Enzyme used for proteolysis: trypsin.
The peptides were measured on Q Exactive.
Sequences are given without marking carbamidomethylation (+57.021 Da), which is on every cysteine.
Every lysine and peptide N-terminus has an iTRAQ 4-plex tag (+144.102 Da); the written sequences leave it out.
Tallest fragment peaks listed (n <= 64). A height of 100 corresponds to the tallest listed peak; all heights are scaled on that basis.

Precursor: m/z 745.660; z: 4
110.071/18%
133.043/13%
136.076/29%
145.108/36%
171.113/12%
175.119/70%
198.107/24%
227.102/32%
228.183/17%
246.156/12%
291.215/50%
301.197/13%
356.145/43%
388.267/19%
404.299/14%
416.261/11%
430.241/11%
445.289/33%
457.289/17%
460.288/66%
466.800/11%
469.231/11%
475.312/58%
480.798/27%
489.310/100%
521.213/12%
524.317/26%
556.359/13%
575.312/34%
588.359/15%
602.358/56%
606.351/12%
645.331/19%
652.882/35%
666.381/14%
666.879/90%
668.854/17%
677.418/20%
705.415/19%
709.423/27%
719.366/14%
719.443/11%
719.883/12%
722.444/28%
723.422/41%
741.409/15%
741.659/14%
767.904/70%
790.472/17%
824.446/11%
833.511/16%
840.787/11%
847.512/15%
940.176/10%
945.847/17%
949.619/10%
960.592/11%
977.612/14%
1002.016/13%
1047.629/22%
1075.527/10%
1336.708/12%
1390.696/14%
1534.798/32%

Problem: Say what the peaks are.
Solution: 175.119 y1, 246.156 y2, 460.288 y4, 575.312 y5, 847.512 y6, 960.592 y7, 480.798 y7++, 1047.629 y8, 524.317 y8++, 1336.708 y10, 668.854 y10++, 1534.798 y12, 767.904 y12++, 824.446 y13++, 1002.016 y16++, 705.415 b5, 977.612 b6, 489.310 b6++, 602.358 b8++, 666.879 b9++, 723.422 b10++, 840.787 b18+++, 677.418 a5, 949.619 a6, 741.409 precursor-NH3++++, 171.113 internal-GL, 227.102 internal-PE, 356.145 internal-PEE, 469.231 internal-PEEL, 133.043 C(cam) immonium, 136.076 Y immonium, 145.108 intact tag, 741.659 precursor-NH3++++ isotope

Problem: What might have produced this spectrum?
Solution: RYAGLKPEELPTCESLKDTIAR
Certainty: 99%